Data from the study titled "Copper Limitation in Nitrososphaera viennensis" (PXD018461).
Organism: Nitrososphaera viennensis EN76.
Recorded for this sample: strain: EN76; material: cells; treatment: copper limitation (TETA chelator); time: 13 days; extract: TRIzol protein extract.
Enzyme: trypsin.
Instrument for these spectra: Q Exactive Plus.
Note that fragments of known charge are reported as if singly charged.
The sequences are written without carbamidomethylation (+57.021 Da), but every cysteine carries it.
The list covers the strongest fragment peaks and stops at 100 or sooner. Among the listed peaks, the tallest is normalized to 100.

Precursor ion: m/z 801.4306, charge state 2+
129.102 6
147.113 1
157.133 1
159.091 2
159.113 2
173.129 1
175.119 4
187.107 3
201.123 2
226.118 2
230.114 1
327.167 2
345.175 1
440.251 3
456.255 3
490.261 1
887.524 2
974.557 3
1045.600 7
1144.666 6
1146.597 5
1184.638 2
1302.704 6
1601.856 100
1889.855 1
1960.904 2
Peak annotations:
- y1 +R, 175.119
- y10, 1146.597
- y11 +R, 1302.704
- b4, 456.255
- b11, 1184.638
- a2, 157.133
- precursor, 1601.856
- immonium W, 159.091
Best match: ALDRPLGYAINWGR - strong
Modifications: none
Molecular formula: C73H112N22O19
Explained intensity: 72%
Cleavages seen: 4 of 13
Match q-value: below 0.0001
From protein: NADH-quinone oxidoreductase subunit B (nuoB, A0A060HIR2)
Species: Nitrososphaera viennensis
Precursor neutral mass: 1600.847 Da
Order not fixed by the main ion series: A1-D3, P5-N11, W12-G13